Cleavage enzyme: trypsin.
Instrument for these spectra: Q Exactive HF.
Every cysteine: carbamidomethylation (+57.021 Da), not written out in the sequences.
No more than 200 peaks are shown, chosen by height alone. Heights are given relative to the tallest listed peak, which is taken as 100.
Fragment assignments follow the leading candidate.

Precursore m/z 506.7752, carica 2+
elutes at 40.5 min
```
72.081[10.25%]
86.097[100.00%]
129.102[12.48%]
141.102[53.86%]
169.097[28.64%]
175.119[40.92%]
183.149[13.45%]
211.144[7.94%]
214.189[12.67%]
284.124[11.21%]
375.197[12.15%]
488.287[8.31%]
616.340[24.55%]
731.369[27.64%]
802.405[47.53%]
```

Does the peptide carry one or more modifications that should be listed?
No, none.

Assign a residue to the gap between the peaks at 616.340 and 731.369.
Difference 115.029, in line with aspartate (D) (residue mass 115.027).

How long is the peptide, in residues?
10 residues in total.

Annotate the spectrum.
175.119,y1 +R
375.197,y3 +EA
488.287,y4 +I
616.340,y6 +AG
731.369,y7 +D
802.405,y8 +A
211.144,b2 +PL
183.149,a2
86.097,imm L/I

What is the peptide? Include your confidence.
PLADAGIEAR (highly likely); or LPADQLAER (less likely)
Another sequence also explains some of the peaks.